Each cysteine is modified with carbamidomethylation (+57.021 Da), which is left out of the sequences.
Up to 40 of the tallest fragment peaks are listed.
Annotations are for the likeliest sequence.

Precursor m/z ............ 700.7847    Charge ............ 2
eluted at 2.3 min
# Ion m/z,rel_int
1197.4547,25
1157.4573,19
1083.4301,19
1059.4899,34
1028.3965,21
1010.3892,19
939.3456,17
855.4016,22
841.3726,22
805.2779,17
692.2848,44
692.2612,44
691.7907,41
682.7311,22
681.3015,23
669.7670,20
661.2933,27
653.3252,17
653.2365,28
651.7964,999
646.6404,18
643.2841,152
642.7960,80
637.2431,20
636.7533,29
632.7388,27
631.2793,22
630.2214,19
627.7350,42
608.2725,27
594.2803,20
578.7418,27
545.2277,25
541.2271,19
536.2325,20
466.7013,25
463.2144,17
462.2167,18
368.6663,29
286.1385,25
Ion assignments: y4 462.2167; y9 1028.3965; y10 1157.4573; y11++ 643.2841; b5 545.2277; b8 939.3456; b10 1197.4547; b11++ 627.7350; y9-H2O 1010.3892; y10-H3PO4 1059.4899; y11-H3PO4++ 594.2803; b8-H3PO4 841.3726; b11-H3PO4++ 578.7418; prec-H3PO4++ 651.7964; prec-H2O++ 691.7907; prec-NH3++ 692.2848
What it could be:
#1 DKEGDRAS[+79.9663]EEGK (confidence 0.99)
Mods: phosphorylation on S8
Bond coverage: 7 of 11
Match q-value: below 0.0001

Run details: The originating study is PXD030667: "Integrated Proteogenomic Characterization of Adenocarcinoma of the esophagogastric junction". The sample material stems from Homo sapiens. Tissue ground in liquid nitrogen, Triton X-100 lysis, TCA precipitation, trypsin digestion; IMAC phosphopeptide enrichment for phosphoproteome; nanoElute nanoLC on 25 cm C18 column, timsTOF Pro in PASEF mode. Protein cleavage by trypsin.